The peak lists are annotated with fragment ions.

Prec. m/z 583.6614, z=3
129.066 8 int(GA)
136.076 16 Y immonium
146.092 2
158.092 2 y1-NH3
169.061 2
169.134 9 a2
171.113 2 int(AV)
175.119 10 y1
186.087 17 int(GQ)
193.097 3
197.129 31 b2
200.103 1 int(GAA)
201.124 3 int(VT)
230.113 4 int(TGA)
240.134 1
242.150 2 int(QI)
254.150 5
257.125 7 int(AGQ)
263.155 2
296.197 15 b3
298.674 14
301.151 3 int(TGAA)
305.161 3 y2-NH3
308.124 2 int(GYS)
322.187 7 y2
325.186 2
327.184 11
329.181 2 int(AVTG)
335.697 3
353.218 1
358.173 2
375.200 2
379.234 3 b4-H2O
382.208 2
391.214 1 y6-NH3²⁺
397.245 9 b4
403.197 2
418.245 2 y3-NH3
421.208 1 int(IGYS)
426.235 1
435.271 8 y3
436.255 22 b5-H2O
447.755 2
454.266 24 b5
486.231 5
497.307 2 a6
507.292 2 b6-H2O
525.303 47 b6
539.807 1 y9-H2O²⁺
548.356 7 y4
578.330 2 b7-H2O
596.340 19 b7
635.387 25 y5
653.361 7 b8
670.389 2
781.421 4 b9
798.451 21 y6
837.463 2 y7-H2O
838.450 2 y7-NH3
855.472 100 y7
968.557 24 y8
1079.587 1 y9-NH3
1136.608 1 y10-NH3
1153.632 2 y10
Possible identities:
* (+26)-VAVTGAAGQIGYSLLFR (0.90)
Matched intensity: 88%; Cleavages seen: 15 of 16; Protein match: Malate dehydrogenase (mdh, Q0K8F5); Residues: 8-24; Protein's organism: Cupriavidus necator; Neutral mass: 1747.962 Da; Order taken from the database: V1-A2

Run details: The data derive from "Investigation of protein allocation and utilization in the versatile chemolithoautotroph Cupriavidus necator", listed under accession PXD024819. The sample was obtained from Cupriavidus necator H16. The sample: strain: H16 (DSM 428); genome: GCA_000009285.2; material: whole cells; setting: chemostat steady state; medium: minimal medium, ammonium limitation (fructose carbon source); dilution rate: 0.20 per hour. Proteolytic enzyme: trypsin. Setup: Q Exactive HF, HCD.